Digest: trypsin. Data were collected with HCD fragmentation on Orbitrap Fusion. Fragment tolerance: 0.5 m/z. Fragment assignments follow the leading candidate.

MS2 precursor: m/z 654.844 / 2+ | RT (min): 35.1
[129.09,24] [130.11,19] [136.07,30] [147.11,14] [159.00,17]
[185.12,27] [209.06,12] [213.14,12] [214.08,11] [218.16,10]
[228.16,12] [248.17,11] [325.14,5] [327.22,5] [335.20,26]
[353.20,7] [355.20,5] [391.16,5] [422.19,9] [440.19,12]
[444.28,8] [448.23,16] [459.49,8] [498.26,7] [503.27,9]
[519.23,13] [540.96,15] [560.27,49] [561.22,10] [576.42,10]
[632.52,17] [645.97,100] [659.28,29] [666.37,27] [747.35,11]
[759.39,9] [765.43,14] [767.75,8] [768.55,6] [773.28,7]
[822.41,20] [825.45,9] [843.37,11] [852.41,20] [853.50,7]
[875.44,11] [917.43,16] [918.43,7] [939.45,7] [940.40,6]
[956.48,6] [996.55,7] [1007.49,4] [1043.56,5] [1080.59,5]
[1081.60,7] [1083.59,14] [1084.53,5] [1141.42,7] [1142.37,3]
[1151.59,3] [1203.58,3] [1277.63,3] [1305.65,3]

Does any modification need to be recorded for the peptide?
None to report.

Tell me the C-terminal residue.
K = lysine.

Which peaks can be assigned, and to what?
y1+ +K (147.11); y2+ +T (248.17); y3+ +S (335.20); y4+ +L (448.23); y5+ +A (519.23); y6+ +F (666.37); y7+ +V (765.43); y8+ +S (852.41); y9+ +S (939.45); y10+ +G (996.55); y11+ +S (1083.59); y1-H2O+ (129.09); y7-H2O+ (747.35); b2-NH3+ (209.06); b4-NH3+ (353.20); b5-NH3+ (440.19); b8-NH3+ (773.28); b9-H2O+ (843.37); b10-H2O+ (956.48); b11-H2O+ (1043.56); prec-H2O++ (645.97); y8+ M+1 (853.50); y11+ M+1 (1084.53)

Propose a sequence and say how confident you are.
QPSGSSVFALSTK, 0.99

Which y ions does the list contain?
y1, y2, y3, y4, y5, y6, y7, y8, y9, y10 and y11.

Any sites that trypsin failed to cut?
Zero missed sites.

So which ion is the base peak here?
m/z 645.97 is due to prec-H2O++, that is, the whole peptide after loss of water.